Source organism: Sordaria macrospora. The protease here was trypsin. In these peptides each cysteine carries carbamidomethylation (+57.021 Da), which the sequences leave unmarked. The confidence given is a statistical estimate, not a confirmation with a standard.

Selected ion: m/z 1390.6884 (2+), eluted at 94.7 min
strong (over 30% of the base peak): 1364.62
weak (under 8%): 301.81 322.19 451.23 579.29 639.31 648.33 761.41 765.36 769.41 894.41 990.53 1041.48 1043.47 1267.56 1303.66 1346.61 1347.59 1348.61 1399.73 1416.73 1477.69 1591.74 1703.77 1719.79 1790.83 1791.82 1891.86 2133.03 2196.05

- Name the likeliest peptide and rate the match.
  #1 GLYSQVLQTAQNIPPEFEWQEFR: 99%

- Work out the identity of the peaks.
  322.19 (y2), 451.23 (y3), 579.29 (y4), 648.33 (b6), 761.41 (b7), 765.36 (y5), 894.41 (y6), 990.53 (b9), 1041.48 (y7), 1267.56 (y9), 1303.66 (b12), 1346.61 (y10-H2O), 1347.59 (y10-NH3), 1364.62 (y10), 1399.73 (b13-NH3), 1416.73 (b13), 1477.69 (y11), 1591.74 (y12), 1719.79 (y13), 1790.83 (y14), 1791.82 (y14 isotope), 1891.86 (y15), 2133.03 (y17)

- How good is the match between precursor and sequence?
  From the calculated m/z, 1390.6876, an error of +0.6 ppm follows.